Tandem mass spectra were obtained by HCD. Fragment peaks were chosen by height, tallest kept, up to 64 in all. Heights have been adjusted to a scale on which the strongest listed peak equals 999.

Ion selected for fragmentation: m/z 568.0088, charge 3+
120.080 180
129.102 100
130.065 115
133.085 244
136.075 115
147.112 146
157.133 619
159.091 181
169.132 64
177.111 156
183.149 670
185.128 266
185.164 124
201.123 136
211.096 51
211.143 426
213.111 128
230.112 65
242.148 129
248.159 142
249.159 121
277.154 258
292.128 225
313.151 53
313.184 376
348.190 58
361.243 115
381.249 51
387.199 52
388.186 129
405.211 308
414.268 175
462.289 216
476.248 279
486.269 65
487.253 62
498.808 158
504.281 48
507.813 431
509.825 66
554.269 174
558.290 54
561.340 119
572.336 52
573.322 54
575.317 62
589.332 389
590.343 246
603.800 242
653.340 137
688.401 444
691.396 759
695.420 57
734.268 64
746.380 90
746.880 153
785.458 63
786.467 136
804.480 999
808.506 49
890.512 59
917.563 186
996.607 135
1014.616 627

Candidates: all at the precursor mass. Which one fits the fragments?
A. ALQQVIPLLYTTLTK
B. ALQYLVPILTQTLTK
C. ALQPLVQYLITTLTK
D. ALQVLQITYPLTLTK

The answer is B.

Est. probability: 99%
Assignments: 147.112 y1, 248.159 y2, 361.243 y3, 462.289 y4, 590.343 y5, 691.396 y6, 804.480 y7, 917.563 y8, 1014.616 y9, 507.813 y9++, 695.420 y12++, 185.128 b2, 313.184 b3, 476.248 b4, 589.332 b5, 688.401 b6, 785.458 b7, 129.102 y1-H2O, 572.336 y5-H2O, 573.322 y5-NH3, 786.467 y7-H2O, 996.607 y9-H2O, 498.808 y9-H2O++, 157.133 a2, 561.340 a5, 183.149 int. PI-CO, 211.143 int. PI, 230.112 int. TQ, 242.148 int. LQ, 249.159 int. YL-CO, 277.154 int. YL, 292.128 int. QY, 405.211 int. LQY, 504.281 int. QYLV, 136.075 imm. Y